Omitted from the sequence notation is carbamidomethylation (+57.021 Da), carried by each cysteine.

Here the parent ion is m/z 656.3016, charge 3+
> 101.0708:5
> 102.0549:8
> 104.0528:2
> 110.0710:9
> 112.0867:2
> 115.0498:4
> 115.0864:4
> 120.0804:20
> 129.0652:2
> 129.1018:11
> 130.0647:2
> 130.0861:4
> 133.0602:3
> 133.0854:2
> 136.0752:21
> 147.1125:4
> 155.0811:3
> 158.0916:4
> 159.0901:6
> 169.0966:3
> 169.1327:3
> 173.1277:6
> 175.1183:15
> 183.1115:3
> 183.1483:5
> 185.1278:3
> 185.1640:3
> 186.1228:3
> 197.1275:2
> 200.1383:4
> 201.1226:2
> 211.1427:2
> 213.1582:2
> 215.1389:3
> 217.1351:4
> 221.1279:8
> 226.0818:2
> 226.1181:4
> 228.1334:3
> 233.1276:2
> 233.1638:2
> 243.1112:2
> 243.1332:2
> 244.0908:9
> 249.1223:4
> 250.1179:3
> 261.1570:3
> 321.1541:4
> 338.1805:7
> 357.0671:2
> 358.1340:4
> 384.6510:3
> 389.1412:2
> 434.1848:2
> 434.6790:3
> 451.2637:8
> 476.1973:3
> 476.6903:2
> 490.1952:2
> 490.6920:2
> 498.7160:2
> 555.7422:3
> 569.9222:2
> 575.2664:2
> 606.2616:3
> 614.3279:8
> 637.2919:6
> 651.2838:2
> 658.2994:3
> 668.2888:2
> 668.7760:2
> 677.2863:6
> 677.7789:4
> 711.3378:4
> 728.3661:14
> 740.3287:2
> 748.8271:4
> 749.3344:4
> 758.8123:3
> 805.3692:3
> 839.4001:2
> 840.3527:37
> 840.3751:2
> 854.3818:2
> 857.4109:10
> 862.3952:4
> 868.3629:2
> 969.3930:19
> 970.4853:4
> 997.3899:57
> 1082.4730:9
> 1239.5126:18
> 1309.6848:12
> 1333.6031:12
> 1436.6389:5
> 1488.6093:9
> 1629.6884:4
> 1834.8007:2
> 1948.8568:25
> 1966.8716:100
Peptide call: GGENIYPVEIENYLYR with a calcium ion in place of two protons (+37.947 Da); the site is not settled [90%]
Precursor neutral mass: 1965.883 Da
Assignments: 175.1183 (y1+) | 338.1805 (y2+) | 451.2637 (y3+) | 614.3279 (y4+) | 728.3661 (y5+) | 857.4109 (y6+) | 970.4853 (y7+) | 1333.6031 (y10+) | 748.8271 (y11++) | 805.3692 (y12++) | 862.3952 (y13++) | 575.2664 (y13+++) | 637.2919 (y15+++) | 115.0498 (b2+) | 244.0908 (b3+) | 358.1340 (b4+) | 997.3899 (b9+) | 1239.5126 (b11+) | 1629.6884 (b14+) | 158.0916 (y1-NH3+) | 321.1541 (y2-NH3+) | 711.3378 (y5-NH3+) | 839.4001 (y6-H2O+) | 840.3751 (y6-NH3+) | 658.2994 (y10-H2O++) | 740.3287 (y11-NH3++) | 1834.8007 (y14-H2O+) | 226.0818 (b3-H2O+) | 969.3930 (a9+) | 1966.8716 (parent+) | 102.0549 (imm E) | 112.0867 (imm R-NH3) | 136.0752 (imm Y) | 749.3344 (y11++ isotope)

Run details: The proteins underwent trypsin digestion. Measured on Q Exactive. Fragment peaks have been charge-reduced to 1+ wherever their charge could be determined.